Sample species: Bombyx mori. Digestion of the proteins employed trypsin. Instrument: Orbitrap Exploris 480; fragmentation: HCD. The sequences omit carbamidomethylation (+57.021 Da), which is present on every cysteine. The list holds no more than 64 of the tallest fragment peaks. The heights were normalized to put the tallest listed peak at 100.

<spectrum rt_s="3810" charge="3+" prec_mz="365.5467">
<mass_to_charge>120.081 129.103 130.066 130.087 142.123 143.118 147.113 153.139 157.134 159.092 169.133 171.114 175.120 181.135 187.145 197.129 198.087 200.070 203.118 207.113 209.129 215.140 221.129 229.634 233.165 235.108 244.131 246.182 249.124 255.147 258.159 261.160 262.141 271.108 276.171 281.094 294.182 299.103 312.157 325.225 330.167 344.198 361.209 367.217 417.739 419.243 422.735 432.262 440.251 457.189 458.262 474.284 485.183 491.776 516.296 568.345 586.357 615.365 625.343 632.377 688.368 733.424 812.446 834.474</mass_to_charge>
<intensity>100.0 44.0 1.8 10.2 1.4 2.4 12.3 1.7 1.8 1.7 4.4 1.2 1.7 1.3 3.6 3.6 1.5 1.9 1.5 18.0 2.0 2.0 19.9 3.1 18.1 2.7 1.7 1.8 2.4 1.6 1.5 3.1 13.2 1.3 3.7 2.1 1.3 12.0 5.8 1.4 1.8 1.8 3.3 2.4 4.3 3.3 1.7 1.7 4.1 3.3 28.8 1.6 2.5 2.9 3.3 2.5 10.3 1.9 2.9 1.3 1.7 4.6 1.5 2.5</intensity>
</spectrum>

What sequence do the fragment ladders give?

For the precursor at m/z 365.5467 in charge state 3+, the neutral mass is 1093.618 Da.

y series, C-terminal residue first, counted from water plus a proton (19.018):
y1 147.113: +128.095 = K
y2 262.141: +115.028 = D
y3 361.209: +99.068 = V
y4 458.262: +97.053 = P
y5 586.357: +128.095 = K
y6 733.424: +147.067 = F
y7 834.474: +101.050 = T
Delta (MH+ - last y): 260.15 = a gap consistent with F + L/I

What the steps support is <260.15>TFKPVDK; they leave the rest open.

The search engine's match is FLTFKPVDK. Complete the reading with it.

The gap of 260.15 is FL, calculated 260.152.
Calculated mass 1093.617 Da; observed 1093.618 Da.

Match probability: 0.99
Labelled peaks: y1 = 147.113 | y2 = 262.141 | y3 = 361.209 | y4 = 458.262 | y4^2+ = 229.634 | y5 = 586.357 | y6 = 733.424 | y6^2+ = 367.217 | y7 = 834.474 | y7^2+ = 417.739 | y8^2+ = 474.284 | b2 = 261.160 | y1-18 = 129.103 | y1-17 = 130.087 | y2-18 = 244.131 | y4-18 = 440.251 | y5-18 = 568.345 | b3-18 = 344.198 | a2 = 233.165 | PV-28 internal = 169.133 | LT-28 internal = 187.145 | PV internal = 197.129 | LT internal = 215.140 | TF-28 internal = 221.129 | TF internal = 249.124 | FK internal = 276.171 | PVD internal = 312.157 | KPV internal = 325.225 | immonium F = 120.081